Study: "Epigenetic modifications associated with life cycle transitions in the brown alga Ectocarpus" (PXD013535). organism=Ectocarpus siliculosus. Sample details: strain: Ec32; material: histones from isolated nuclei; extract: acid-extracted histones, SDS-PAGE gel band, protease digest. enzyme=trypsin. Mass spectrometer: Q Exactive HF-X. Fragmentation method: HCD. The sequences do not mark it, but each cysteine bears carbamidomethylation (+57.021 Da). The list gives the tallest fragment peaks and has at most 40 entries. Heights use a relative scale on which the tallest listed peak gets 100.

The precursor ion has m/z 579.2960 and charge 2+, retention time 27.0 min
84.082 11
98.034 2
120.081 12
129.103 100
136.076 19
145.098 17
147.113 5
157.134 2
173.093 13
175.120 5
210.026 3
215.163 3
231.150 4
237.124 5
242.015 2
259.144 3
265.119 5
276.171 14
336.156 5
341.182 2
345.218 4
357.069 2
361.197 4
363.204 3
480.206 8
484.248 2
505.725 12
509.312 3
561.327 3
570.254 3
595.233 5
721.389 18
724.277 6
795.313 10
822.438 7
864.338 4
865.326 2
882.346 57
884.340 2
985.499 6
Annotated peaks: 147.113: y(1) +K, 509.312: y(4) +KSF, 721.389: y(6) +PD, 361.197: y(6)++, 822.438: y(7) +T, 985.499: y(8) +Y, 173.093: b(2) +TA, 336.156: b(3) +Y, 129.103: y(1)-H2O, 276.171: y(2)-H2O, 363.204: y(3)-H2O, 484.248: y(8)-H2O++, 145.098: a(2), 341.182: PDK internal, 84.082: imm K-NH3, 120.081: imm F, 136.076: imm Y
Possible peptides:
#1 TAYTPDKSFK, 0.99
Precursor mass error: +0.9 ppm | Species: Ectocarpus siliculosus